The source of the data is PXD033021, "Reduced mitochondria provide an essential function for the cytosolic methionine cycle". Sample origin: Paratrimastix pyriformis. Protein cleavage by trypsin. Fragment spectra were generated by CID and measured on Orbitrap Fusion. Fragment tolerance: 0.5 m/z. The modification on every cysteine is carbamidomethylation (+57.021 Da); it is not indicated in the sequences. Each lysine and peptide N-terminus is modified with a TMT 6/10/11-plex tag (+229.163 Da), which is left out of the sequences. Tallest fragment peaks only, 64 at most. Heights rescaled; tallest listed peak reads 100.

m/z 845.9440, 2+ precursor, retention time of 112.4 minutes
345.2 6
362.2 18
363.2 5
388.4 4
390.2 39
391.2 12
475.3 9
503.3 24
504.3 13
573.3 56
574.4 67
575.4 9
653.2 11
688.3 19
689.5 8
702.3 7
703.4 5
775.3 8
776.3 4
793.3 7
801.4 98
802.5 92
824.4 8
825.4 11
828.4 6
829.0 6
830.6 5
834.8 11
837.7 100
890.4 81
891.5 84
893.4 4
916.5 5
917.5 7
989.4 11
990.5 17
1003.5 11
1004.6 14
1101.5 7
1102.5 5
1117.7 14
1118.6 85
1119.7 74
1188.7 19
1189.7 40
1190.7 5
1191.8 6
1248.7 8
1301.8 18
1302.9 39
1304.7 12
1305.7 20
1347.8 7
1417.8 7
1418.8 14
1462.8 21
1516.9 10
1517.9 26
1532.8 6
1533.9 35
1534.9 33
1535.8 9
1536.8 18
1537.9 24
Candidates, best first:
1. CLANSDVEWIVR [secure, 99%]
Mass error: +1.4 ppm
Matched intensity: 50%
Backbone bonds with an ion: 11 of 11
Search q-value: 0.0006
Source protein: Hect e3 ubiquitin (PAPYR_5914, A0ABQ8UIW6)
Neutral mass: 1689.873 Da
Residues the ladder does not order: none
Ions assigned:
a1: 362.2
b1: 390.2
b1 iso1: 391.2
a2: 475.3
b2: 503.3
y4: 573.3
b3: 574.4
b3 iso1: 575.4
b4: 688.3
b4 iso1: 689.5
y5: 702.3
b5: 775.3
b5 iso1: 776.3
y6: 801.4
b6: 890.4
y7: 916.5
b7: 989.4
y8: 1003.5
b8-NH3: 1101.5
b8-NH3 iso1: 1102.5
y9: 1117.7
b8: 1118.6
b8 iso1: 1119.7
y10: 1188.7
y11: 1301.8
b9: 1304.7
b10: 1417.8
b11: 1516.9